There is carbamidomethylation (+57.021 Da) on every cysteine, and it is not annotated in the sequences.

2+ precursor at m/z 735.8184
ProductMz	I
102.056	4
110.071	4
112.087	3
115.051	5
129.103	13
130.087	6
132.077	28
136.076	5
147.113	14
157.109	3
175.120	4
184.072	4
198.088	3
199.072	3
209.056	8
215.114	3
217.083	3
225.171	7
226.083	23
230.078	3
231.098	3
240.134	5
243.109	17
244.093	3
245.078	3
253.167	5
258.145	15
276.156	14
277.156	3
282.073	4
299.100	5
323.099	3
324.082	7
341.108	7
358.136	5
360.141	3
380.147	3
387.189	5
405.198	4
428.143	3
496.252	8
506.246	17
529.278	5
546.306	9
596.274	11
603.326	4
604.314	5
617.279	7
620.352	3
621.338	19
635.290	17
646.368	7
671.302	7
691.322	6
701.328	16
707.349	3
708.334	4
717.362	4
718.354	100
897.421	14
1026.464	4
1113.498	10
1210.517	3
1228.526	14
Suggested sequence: NQDSEYVETEEK
Certainty: 0.99
Modifications: none
Formula: C60H91N15O28
Monoisotopic mass: 1469.6158 Da
Mass error: +4.4 ppm
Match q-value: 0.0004
From protein: Vitellogenin-3 (vit-3, Q9N4J2)
Position in protein: 949-960
Precursor neutral mass: 1469.622 Da
Residues whose order the peaks leave open: N1-Q2, Y6-V7
Identified fragments: 102.056 immonium E, 129.103 y1-H2O, 130.087 y1-NH3, 136.076 immonium Y, 147.113 y1, 215.114 a2, 226.083 b2-NH3, 243.109 b2, 258.145 y2-H2O, 276.156 y2, 341.108 b3-NH3, 358.136 b3, 360.141 int. ETE, 380.147 int. SEY, 387.189 y3-H2O, 405.198 y3, 428.143 b4-NH3, 506.246 y4, 617.279 y5-H2O, 635.290 y5, 897.421 y7, 1026.464 y8, 1113.498 y9, 1210.517 y10-H2O, 1228.526 y10

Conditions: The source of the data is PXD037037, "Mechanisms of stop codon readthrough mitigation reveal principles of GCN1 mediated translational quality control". Species in the dataset: Caenorhabditis elegans and Homo sapiens. Proteins were cut into peptides with trypsin. The measurements used Q Exactive HF as the mass spectrometer and HCD for fragmentation.